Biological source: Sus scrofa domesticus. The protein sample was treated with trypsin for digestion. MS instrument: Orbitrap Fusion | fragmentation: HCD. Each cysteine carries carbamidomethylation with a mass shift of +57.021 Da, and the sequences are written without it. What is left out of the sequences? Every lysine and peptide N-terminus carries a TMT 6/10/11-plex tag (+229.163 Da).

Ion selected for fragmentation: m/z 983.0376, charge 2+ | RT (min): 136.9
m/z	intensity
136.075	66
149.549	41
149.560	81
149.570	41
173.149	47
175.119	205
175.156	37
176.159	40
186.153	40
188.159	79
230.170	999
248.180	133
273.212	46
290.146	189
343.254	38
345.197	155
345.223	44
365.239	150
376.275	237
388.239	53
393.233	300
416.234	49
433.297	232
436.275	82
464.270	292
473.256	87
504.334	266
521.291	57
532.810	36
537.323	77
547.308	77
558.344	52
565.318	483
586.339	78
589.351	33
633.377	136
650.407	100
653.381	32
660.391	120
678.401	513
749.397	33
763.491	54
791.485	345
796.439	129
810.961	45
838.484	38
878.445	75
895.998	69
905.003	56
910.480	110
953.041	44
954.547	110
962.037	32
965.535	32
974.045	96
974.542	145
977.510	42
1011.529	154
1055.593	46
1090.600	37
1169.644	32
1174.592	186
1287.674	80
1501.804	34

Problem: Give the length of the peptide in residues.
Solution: Peptide length = 13 residues.

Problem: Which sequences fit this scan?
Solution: YATLIYTNYEAGK (prob. 99%)

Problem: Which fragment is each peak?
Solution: 230.170 (whole tag), 678.401 (b4), 565.318 (b3), 791.485 (b5), 393.233 (b1), 464.270 (b2), 504.334 (y3), 376.275 (y1), 433.297 (y2), 1174.592 (y8), 1011.529 (y7), 365.239 (a1), 633.377 (y4), 796.439 (y5), 660.391 (b4-H2O), 910.480 (y6), 954.547 (b6), 650.407 (a4), 436.275 (a2), 1287.674 (y9), 537.323 (a3), 547.308 (b3-H2O), 136.075 (Imm-Y), 763.491 (a5), 1055.593 (b7), 1501.804 (y11), 1169.644 (b8)
Probably co-isolated: DAGIYEVILKDDR (2+, m/z 983.05): 175.119 (y1), 290.146 (y2), 416.234 (b2), 473.256 (b3), 586.339 (b4), 749.397 (b5), 878.445 (b6), 977.510 (b7), 1090.600 (b8)